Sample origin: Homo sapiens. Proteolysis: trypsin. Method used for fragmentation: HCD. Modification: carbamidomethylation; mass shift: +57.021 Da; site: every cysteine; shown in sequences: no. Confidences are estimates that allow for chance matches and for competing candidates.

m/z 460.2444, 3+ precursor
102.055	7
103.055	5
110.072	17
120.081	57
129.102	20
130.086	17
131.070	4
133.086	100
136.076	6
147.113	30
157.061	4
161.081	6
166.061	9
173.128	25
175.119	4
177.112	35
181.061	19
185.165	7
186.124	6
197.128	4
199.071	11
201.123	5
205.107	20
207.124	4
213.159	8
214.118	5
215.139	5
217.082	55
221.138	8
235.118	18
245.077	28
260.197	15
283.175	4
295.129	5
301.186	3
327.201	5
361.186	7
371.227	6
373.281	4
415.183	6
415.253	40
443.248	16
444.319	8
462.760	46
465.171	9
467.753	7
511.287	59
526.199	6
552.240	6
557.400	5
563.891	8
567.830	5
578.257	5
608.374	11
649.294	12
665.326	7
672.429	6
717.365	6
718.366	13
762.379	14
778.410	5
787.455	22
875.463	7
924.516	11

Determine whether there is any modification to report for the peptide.
Reportable modification: yes; deamidation on N6.

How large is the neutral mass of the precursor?
1377.711 Da; that is (m/z − 1.00728) times 3.

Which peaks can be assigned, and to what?
- y1, 147.11
- y2, 260.20
- y3, 373.28
- y4, 444.32
- y5, 557.40
- y6, 672.43
- y7, 787.46
- y8, 924.52
- y8^2, 462.76
- y9^2, 511.29
- y10^2, 567.83
- b2, 245.08
- y1-H2O, 129.10
- y1-NH3, 130.09
- a2, 217.08
- int(N(deam)DIA), 415.18
- int(PHN(deam)D), 465.17
- int(PHN(deam)DI), 578.26
- int(PHN(deam)DIA), 649.29
- immonium E, 102.06
- immonium H, 110.07

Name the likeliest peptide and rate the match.
* DEIPHN(deam)DIALLK (secure, 99%)

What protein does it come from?
Factor VII-activating protease (HABP2, Q14520), residues 405 to 416.

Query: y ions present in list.
y1, y2, y3, y4, y5, y6, y7, y8, y9 and y10.

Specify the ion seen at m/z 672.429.
m/z: 672.429 | Ion: y6 | Description: the last 6 residues (DIALLK), charge 1+

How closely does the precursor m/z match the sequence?
The calculated m/z comes out at 460.2453, for an error of -1.9 ppm.